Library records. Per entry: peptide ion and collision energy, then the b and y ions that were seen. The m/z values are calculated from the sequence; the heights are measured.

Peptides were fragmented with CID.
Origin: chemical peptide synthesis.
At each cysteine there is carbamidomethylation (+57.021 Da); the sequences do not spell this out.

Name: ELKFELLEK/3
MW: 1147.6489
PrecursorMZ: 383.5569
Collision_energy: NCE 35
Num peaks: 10
147.1128 37 y1
195.1234 195 y3++
251.6654 353 y4++
276.1554 268 y2
316.1867 183 y5++
389.2395 999 y3
453.7684 37 y7++
501.7790 37 b8++
502.3235 451 y4
631.3661 49 y5

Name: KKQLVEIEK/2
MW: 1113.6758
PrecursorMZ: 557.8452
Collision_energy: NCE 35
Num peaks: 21
257.1972 100 b2
259.6447 10 y4++
276.1554 80 y2
299.2078 10 b5++
363.7291 20 b6++
365.7209 20 y6++
385.2558 110 b3
389.2395 160 y3
420.2711 60 b7++
484.7924 260 b8++
493.7977 999 y8++
498.3398 40 b4
518.2820 180 y4
597.4083 130 b5
617.3505 110 y5
726.4509 260 b6
730.4345 300 y6
839.5349 150 b7
858.4931 579 y7
968.5775 290 b8
986.5881 500 y8

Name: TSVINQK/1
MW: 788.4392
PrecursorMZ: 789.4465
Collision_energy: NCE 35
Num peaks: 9
275.1714 120 y2
288.1554 160 b3
389.2143 999 y3
401.2395 130 b4
502.2984 789 y4
515.2824 150 b5
601.3668 430 y5
643.3409 529 b6
688.3988 90 y6

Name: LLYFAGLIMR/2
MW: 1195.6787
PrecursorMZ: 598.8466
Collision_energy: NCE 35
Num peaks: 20
175.1190 30 y1
227.1754 130 b2
306.1594 100 y2
330.6967 10 y6++
390.2387 130 b3
404.2309 30 y7++
419.2435 120 y3
485.7626 160 y8++
532.3276 70 y4
537.3071 100 b4
542.3046 30 y9++
589.3490 999 y5
608.3442 60 b5
660.3862 190 y6
665.3657 40 b6
778.4498 80 b7
807.4545 220 y7
891.5339 90 b8
970.5179 460 y8
1022.5743 40 b9

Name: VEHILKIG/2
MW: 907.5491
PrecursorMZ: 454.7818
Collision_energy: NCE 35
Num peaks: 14
189.1234 100 y2
229.1183 70 b2
317.2183 60 y3
340.7263 999 y6++
360.7238 60 b6++
366.1772 490 b3
405.2476 80 y7++
417.2658 280 b7++
430.3024 140 y4
479.2613 100 b4
543.3865 280 y5
592.3453 130 b5
680.4454 170 y6
720.4403 140 b6

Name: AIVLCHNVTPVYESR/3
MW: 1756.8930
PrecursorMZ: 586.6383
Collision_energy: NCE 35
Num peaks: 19
185.1284 17 b2
262.1510 34 y2
284.1969 34 b3
375.6927 586 y6++
397.2809 34 b4
426.2165 155 y7++
454.2446 155 b8++
504.7684 999 b9++
553.2948 34 b10++
554.2569 121 y4
602.8290 34 b11++
653.3253 34 y5
681.3170 69 y11++
737.8590 121 y12++
750.3781 844 y6
787.3932 413 y13++
851.4258 86 y7
907.4818 86 b8
1008.5295 207 b9

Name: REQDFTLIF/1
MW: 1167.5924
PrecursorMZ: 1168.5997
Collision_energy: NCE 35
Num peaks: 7
414.2096 70 b3
529.2365 999 b4
676.3049 90 b5
777.3526 60 b6
890.4366 340 b7
1003.5208 549 b8
1012.4986 20 y8

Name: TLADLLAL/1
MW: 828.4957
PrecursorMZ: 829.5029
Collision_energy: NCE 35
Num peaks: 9
286.1761 10 b3
316.2231 10 y3
401.2031 30 b4
429.3072 50 y4
514.2871 100 b5
615.3712 40 y6
627.3712 589 b6
698.4083 999 b7
728.4553 10 y7

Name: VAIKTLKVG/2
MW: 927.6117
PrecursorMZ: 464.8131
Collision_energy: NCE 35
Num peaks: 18
171.1128 160 b2
175.1077 180 y2
284.1969 60 b3
303.2027 70 y3
323.2183 60 y6++
377.7629 90 b7++
379.7604 450 y7++
412.2918 60 b4
415.2789 370 y8++
416.2867 80 y4
427.2971 999 b8++
513.3395 70 b5
517.3344 310 y5
626.4236 240 b6
645.4294 340 y6
754.5186 360 b7
758.5134 230 y7
829.5505 50 y8

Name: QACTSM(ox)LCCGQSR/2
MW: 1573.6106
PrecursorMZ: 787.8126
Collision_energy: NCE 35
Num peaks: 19
262.1510 111 y2
390.2096 74 y3
447.2310 407 y4
514.2095 37 y8++
607.2617 703 y5
608.2494 222 y10++
688.2647 407 y11++
695.2487 74 b6
723.7833 148 y12++
767.2923 999 y6
808.3328 111 b7
880.3764 592 y7
968.3635 74 b8
1027.4117 370 y8
1114.4438 296 y9
1128.3940 37 b9
1215.4915 222 y10
1313.4741 74 b11
1375.5221 111 y11

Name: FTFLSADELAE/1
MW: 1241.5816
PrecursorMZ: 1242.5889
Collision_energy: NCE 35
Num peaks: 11
509.2758 25 b4
596.3079 25 b5
647.2883 38 y6
667.3450 51 b6
734.3203 101 y7
782.3719 114 b7
847.4044 114 y8
911.4146 291 b8
994.4728 101 y9
1024.4985 974 b9
1095.5204 999 y10

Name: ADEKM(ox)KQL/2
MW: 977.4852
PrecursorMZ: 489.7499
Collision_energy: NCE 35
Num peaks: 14
187.0713 54 b2
260.1605 54 y2
316.1139 33 b3
332.1965 33 y5++
388.2554 630 y3
396.7178 999 y6++
424.2025 413 b7++
444.2089 54 b4
454.2313 109 y7++
535.2908 76 y4
591.2443 43 b5
663.3858 65 y5
719.3392 282 b6
792.4284 22 y6

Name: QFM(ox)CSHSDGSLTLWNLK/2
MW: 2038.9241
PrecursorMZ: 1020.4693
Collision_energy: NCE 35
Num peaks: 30
374.2398 285 y3
423.1697 143 b3
560.3191 714 y4
573.8113 71 y10++
673.4032 428 y5
684.2714 143 b12++
685.8568 71 y12++
729.3728 71 y13++
774.4509 642 y6
807.2913 214 b6
809.3881 143 y14++
882.9058 642 y15++
887.5349 214 y7
890.8745 214 b15++
894.3233 143 b7
947.4166 571 b16++
956.4400 999 y16++
974.5670 571 y8
1009.3502 143 b8
1031.5884 928 y9
1146.6154 285 y10
1153.4037 71 b10
1233.6473 785 y11
1266.4878 71 b11
1370.7063 357 y12
1457.7383 143 y13
1480.6195 143 b13
1617.7689 143 y14
1666.6989 143 b14
1764.8043 71 y15

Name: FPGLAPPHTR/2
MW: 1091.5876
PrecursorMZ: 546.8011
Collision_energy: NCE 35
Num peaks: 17
245.1284 30 b2
302.1499 50 b3
304.1692 50 y5++
339.6877 100 y6++
415.2340 120 b4
424.7405 50 y8++
459.7452 30 b9++
473.2669 350 y9++
486.2711 420 b5
510.2783 50 y4
583.3239 10 b6
607.3311 999 y5
678.3682 440 y6
791.4523 40 y7
817.4355 10 b8
848.4737 180 y8
918.4832 10 b9